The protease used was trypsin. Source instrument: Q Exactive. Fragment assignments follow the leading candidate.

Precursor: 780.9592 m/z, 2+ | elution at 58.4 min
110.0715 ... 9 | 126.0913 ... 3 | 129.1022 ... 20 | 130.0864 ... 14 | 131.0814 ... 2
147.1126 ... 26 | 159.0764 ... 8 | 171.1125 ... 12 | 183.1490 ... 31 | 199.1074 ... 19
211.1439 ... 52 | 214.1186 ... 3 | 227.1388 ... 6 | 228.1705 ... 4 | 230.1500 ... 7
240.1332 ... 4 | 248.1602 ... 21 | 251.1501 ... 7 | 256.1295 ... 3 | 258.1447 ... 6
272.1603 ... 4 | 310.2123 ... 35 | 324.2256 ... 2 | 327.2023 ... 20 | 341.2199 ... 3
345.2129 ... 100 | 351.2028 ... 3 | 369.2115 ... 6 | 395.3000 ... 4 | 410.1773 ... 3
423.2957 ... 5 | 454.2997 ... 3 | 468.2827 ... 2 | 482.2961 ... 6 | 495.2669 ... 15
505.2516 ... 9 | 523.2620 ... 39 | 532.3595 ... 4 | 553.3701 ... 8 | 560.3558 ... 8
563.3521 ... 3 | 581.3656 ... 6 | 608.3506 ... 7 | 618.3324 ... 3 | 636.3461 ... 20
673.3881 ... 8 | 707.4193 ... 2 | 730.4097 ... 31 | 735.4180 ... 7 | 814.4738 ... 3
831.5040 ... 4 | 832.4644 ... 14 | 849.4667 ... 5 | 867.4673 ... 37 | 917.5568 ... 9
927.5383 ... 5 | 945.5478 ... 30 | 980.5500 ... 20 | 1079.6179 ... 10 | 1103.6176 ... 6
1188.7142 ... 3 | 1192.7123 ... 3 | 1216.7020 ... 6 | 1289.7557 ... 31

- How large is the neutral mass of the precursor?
  In daltons, 1559.904, from (m/z − 1.00728) × 2.

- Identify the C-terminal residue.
  Residue: lysine (K).

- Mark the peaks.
  110.0715: Imm-H
129.1022: y1-H2O
130.0864: y1-NH3
131.0814: a2
147.1126: y1
159.0764: b2
171.1125: int(GL)
183.1490: int(LP-CO)
199.1074: int(PT)
211.1439: int(LP)
230.1500: y2-H2O
248.1602: y2
251.1501: int(LH)
272.1603: b3
310.2123: int(PLV)
324.2256: int(LPL)
327.2023: y3-H2O
341.2199: a4
345.2129: y3
351.2028: b4-H2O
369.2115: b4
423.2957: int(LPLV)
454.2997: a5
482.2961: b5
553.3701: a6
560.3558: int(PLVLH)
563.3521: b6-H2O
581.3656: b6
673.3881: y7
730.4097: y8
831.5040: b8
867.4673: y9
917.5568: a10
927.5383: b10-H2O
945.5478: b10
980.5500: y10
1079.6179: y11
1103.6176: b12
1188.7142: a13
1192.7123: y12
1216.7020: b13
1289.7557: y13

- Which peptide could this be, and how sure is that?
  TGLPLVLHGGTGIPTK - confident, 99%

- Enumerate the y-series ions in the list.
  y1, y2, y3, y7, y8, y9, y10, y11, y12 and y13.

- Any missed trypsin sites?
  Missed cleavages: none.

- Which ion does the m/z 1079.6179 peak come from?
  That's y11 at m/z 1079.6179, in other words the last 11 residues (VLHGGTGIPTK), charge 1+.